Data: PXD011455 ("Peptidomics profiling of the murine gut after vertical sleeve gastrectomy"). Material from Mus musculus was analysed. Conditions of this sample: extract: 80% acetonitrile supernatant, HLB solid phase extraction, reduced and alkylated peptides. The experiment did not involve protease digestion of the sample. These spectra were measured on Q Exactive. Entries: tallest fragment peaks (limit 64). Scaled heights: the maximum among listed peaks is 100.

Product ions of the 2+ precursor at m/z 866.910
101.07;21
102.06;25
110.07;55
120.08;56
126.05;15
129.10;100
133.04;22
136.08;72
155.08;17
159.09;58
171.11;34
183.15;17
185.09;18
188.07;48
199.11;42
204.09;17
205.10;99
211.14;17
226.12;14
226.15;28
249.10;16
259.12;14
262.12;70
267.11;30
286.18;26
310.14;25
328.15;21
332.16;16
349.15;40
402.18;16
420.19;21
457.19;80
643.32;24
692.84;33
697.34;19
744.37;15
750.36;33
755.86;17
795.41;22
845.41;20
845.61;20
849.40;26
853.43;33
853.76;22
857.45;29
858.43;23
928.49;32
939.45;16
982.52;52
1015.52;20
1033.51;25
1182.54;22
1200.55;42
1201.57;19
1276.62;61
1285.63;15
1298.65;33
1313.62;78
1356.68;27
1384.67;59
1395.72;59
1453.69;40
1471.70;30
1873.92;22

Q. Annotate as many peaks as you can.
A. 102.06 is imm. E; 133.04 is imm. C(cam); 159.09 is imm. W; 171.11 is a2+; 199.11 is b2+; 205.10 is y1+; 226.15 is int. PK; 262.12 is y2+; 310.14 is b3-H2O+; 328.15 is b3+; 349.15 is y3+; 402.18 is y4-H2O+; 420.19 is y4+; 457.19 is b4+; 692.84 is b13++; 755.86 is b15-H2O++; 795.41 is b7+; 1182.54 is b11-H2O+; 1200.55 is b11+; 1276.62 is y12+; 1313.62 is b12+; 1356.68 is a13+; 1384.67 is b13+; 1453.69 is b14-H2O+; 1471.70 is b14+

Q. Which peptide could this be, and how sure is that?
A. PTEEPKLGSTC(cam)LASGW
Estimated confidence: confident
Close rivals: nothing close

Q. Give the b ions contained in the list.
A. b2, b3, b4, b7, b11, b12, b13 and b14.

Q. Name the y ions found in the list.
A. y1, y2, y3, y4 and y12.

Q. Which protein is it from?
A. Kallikrein 1-related peptidase b1 (Klk1b1, P00755), residues 142 to 157 (not unique: other genes encoding it, 11).